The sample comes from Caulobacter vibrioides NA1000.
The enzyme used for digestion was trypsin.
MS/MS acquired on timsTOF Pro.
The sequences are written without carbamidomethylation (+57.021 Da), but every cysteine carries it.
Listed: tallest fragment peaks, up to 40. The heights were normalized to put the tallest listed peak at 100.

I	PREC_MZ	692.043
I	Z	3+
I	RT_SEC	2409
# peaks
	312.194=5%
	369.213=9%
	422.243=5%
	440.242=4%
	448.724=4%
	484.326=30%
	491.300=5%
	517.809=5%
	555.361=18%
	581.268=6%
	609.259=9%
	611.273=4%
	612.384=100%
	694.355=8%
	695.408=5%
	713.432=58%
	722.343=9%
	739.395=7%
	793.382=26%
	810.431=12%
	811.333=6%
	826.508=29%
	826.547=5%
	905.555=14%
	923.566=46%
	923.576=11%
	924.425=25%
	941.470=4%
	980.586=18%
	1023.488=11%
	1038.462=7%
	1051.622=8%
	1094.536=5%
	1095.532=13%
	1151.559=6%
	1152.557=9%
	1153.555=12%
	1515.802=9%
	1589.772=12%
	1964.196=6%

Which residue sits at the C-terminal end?
R, arginine.

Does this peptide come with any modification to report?
The answer is no.

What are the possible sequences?
IDGGEHLAMVAGPLTGAPLVR
Certainty: near certain

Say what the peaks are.
484.33 y4, 555.36 y5, 612.38 y6, 713.43 y7, 826.51 y8, 923.57 y9, 980.59 y10, 1051.62 y11, 609.26 b6, 722.34 b7, 793.38 b8, 924.43 b9, 1023.49 b10, 1094.54 b11, 1151.56 b12, 695.41 y7-H2O, 905.56 y9-H2O, 517.81 y11-NH3++, 581.27 a6, 694.36 a7, 369.21 GPLT internal